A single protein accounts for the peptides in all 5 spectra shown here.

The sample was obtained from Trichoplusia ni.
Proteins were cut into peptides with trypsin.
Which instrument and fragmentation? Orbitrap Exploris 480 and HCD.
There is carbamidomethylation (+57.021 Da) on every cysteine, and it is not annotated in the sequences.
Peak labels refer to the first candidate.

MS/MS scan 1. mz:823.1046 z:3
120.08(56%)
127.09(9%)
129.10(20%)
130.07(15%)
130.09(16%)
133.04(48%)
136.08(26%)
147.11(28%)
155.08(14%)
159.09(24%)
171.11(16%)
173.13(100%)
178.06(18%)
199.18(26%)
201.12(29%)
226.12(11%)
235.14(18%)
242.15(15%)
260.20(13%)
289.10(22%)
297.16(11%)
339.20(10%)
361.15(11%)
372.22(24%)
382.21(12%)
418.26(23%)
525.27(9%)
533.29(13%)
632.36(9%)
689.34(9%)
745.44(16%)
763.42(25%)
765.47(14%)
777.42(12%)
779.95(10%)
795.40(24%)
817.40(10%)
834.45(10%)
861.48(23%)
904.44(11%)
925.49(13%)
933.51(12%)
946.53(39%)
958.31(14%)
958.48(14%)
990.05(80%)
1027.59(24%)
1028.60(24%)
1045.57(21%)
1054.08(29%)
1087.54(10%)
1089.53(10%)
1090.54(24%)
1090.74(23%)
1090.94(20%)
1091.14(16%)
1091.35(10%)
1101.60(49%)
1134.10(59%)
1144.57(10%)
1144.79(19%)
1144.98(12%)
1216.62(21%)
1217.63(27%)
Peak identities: y1+ +K (147.11), y2+ +L (260.20), y4+ +GT (418.26), y5+ +D (533.29), y6+ +V (632.36), y7+ +L (745.44), y14++ (779.95), y15++ +Y (861.48), y17++ +GL (946.53), y18++ +S (990.05), y19++ +Q (1054.08), y20++ +C (1134.10), b2+ +SI (201.12), b3+ +C (361.15), y1-H2O+ (129.10), y1-NH3+ (130.09), y19-NH3++ (1045.57), a2+ (173.13), internal-GL (171.11), internal-CQ (289.10), imm. C(cam) (133.04), imm. Y (136.08), imm. W (159.09)
Best hit: SICQSGLYALRWSTVLVDGTLK
Probability correct: 99%
Not ruled out: none close

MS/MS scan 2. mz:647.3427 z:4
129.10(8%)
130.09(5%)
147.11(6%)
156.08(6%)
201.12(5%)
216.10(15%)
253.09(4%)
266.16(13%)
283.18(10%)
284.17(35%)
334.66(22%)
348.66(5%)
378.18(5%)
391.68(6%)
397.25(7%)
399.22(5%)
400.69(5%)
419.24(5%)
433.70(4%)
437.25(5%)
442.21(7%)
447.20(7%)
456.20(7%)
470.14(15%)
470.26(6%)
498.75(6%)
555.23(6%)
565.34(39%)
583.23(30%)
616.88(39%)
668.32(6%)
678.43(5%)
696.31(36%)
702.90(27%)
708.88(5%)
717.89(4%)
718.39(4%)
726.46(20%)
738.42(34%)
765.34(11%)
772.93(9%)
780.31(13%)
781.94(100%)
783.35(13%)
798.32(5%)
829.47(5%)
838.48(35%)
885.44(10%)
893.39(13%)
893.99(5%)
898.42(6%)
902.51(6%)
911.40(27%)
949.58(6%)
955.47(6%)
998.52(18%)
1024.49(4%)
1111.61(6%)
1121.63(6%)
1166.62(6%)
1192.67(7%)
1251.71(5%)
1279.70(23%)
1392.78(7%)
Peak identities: y1+ +K (147.11), y2+ +H (284.17), y3+ +L (397.25), y5+ +PA (565.34), y5++ (283.18), y6+ +L (678.43), y11++ (616.88), y13++ +GD (702.90), y14++ +A (738.42), y15++ +S (781.94), y16++ +L (838.48), y17++ +Q (902.51), b4+ (470.14), b5+ +L (583.23), b6+ +L (696.31), b6++ (348.66), b7+ +S (783.35), b8+ +Q (911.40), b8++ (456.20), b9+ +L (1024.49), b17++ (898.42), y1-H2O+ (129.10), y1-NH3+ (130.09), y2-H2O+ (266.16), y15-H2O++ (772.93), y16-H2O++ (829.47), y17-NH3++ (893.99), b7-H2O+ (765.34), b8-H2O+ (893.39), b8-H2O++ (447.20), a5+ (555.23), a6+ (668.32), internal-LS (201.12), internal-SQ (216.10), internal-HD (253.09), internal-PALH (419.24)
Best hit: GCHDLLSQLSAGDVRDALLPALHK
Probability correct: 99%
Not ruled out: none close

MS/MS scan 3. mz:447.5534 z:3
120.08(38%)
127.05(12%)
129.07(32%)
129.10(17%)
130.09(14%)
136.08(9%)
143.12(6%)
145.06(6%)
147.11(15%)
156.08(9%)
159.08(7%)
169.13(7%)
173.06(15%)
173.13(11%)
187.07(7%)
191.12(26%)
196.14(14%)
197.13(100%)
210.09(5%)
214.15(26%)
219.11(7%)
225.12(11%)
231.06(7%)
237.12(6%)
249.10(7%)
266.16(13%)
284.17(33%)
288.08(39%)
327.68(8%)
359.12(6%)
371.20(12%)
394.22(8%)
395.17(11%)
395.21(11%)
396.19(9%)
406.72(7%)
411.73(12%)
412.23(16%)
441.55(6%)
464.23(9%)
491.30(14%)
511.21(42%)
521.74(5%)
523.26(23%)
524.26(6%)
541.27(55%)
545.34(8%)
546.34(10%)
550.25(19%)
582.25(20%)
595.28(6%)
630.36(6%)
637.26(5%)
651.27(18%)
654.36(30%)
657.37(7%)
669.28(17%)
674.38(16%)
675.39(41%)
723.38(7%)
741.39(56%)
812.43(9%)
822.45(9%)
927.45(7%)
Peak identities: y1+ +K (147.11), y2+ +H (284.17), y3+ +Q (412.23), y4+ +E (541.27), y5+ +I (654.36), y5++ (327.68), y6+ +S (741.39), y6++ (371.20), y7+ +A (812.43), y7++ (406.72), y8+ +D (927.45), y8++ (464.23), y9++ +D (521.74), y10++ +G (550.25), y1-H2O+ (129.10), y1-NH3+ (130.09), y2-H2O+ (266.16), y3-H2O+ (394.22), y3-NH3+ (395.21), y4-H2O+ (523.26), y6-H2O+ (723.38), b2-NH3+ (225.12), b4-H2O+ (396.19), b5-H2O+ (511.21), b6-H2O+ (582.25), b7-H2O+ (669.28), a2+ (214.15), p-H2O+++ (441.55), internal-GD-CO (145.06), internal-AS (159.08), internal-GD (173.06), internal-DA (187.07), internal-DD (231.06), internal-GDD (288.08), internal-GDDA (359.12), internal-EQH (395.17)
Best hit: QIGDDASIEQHK
Probability correct: 99%
Not ruled out: none close

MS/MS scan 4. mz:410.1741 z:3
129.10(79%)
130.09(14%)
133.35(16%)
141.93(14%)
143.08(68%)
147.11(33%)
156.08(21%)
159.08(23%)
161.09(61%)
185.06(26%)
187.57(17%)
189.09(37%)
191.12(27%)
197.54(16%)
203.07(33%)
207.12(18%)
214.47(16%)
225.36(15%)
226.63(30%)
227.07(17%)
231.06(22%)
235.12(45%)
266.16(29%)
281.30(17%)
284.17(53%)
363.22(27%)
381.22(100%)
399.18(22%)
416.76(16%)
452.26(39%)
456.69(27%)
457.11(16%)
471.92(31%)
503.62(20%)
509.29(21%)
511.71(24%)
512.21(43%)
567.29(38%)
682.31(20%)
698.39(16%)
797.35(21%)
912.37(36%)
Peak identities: y1+ +K (147.11), y2+ +H (284.17), y3+ +P (381.22), y3++ (191.12), y4+ +A (452.26), y4++ (226.63), y5+ +D (567.29), y7+ +DD (797.35), y7++ (399.18), y8+ +D (912.37), y8++ (456.69), b2+ +ST (189.09), y1-H2O+ (129.10), y1-NH3+ (130.09), y2-H2O+ (266.16), y3-H2O+ (363.22), y9-H2O++ (511.71), y9-NH3++ (512.21), a2+ (161.09), internal-DD-CO (203.07), internal-PH-CO (207.12), internal-DD (231.06), internal-PH (235.12)
Best hit: STQDDDDAPHK
Probability correct: 99%
Not ruled out: none close

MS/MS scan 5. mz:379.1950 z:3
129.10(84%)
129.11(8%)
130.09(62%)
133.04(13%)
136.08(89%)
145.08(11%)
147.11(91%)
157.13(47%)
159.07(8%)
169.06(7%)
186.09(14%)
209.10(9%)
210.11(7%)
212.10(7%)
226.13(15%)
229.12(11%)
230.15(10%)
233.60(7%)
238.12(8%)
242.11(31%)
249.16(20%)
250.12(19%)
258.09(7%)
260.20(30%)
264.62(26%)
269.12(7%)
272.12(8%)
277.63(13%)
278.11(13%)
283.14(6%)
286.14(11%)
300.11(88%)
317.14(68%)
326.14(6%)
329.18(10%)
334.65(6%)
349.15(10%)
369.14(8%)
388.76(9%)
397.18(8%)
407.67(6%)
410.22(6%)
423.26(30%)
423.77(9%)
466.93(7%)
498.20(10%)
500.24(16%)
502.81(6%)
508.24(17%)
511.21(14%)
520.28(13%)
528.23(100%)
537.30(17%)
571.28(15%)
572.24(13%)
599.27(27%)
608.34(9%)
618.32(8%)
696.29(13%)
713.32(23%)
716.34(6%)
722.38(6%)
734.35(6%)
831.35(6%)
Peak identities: y1+ +K (147.11), y2+ +I (260.20), y3+ +Y (423.26), y4+ +N (537.30), y5+ +A (608.34), y6+ +N (722.38), y7++ +P (410.22), b2+ +CR (317.14), b2++ (159.07), b4+ +PN (528.23), b4++ (264.62), b5+ +A (599.27), b6+ +N (713.32), y1-H2O+ (129.10), y1-NH3+ (130.09), y4-NH3+ (520.28), b2-NH3+ (300.11), b4-NH3+ (511.21), b6-NH3+ (696.29), a1+ (133.04), a4+ (500.24), a5+ (571.28), internal-NA (186.09), internal-PN (212.10), internal-NY-CO (250.12), internal-NY (278.11), internal-PNA (283.14), internal-ANY (349.15), internal-PNAN (397.18), imm. Y (136.08)
Best hit: CRPNANYIK
Probability correct: 99%
Not ruled out: none close

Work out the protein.
EIF-2-alpha kinase activator GCN1 (LOC113504678, A0A7E5WRW0).